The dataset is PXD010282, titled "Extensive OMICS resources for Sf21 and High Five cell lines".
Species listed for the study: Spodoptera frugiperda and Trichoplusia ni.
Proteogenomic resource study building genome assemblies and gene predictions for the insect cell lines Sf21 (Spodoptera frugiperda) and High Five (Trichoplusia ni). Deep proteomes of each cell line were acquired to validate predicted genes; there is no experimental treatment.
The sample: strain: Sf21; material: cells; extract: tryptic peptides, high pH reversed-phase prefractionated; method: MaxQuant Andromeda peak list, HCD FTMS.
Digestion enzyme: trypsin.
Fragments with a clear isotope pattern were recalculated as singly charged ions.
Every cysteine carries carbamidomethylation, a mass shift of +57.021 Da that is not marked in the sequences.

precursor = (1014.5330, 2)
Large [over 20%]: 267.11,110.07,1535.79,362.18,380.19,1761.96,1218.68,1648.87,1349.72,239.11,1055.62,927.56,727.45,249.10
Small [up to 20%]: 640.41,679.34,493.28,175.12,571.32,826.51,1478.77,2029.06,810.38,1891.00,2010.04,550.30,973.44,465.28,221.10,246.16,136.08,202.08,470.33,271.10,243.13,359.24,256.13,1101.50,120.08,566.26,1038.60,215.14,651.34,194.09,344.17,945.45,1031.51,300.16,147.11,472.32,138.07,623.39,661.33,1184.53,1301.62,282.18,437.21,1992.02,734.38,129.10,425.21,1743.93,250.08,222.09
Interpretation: HELLGEMYQTVSPALIAR
Match probability: 0.99
PTMs: none
Formula: C90H146N24O27S
Calculated mass: 2027.0510 Da
Share of listed intensity explained: 88%
Backbone bonds with an ion: 16 of 17
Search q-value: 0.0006
Protein match: Cullin-associated NEDD8-dissociated protein 1 (LOC118274220, A0A2H1WDM1)
Residues the ladder does not order: P13-A14
Fragment annotation: imm H 110.07, imm Y 136.08, y(1) 175.12, int(EL-CO) 215.14, a(2) 239.11, int(EL) 243.13, y(2) 246.16, b(2)-H2O 249.10, b(2) 267.11, int(PAL) 282.18, int(LGE) 300.16, y(3) 359.24, b(3)-H2O 362.18, b(3) 380.19, a(4) 465.28, y(4) 472.32, b(4) 493.28, b(5) 550.30, y(6)-NH3 623.39, y(6) 640.41, a(6) 651.34, b(6)-H2O 661.33, b(6) 679.34, y(7) 727.45, b(7) 810.38, y(8) 826.51, y(9) 927.56, a(8) 945.45, b(8) 973.44, y(10)-NH3 1038.60, y(10) 1055.62, b(9) 1101.50, b(10)-H2O 1184.53, y(11) 1218.68, b(11) 1301.62, y(12) 1349.72, y(13) 1478.77, y(14) 1535.79, y(15) 1648.87, y(16) 1761.96, y(17) 1891.00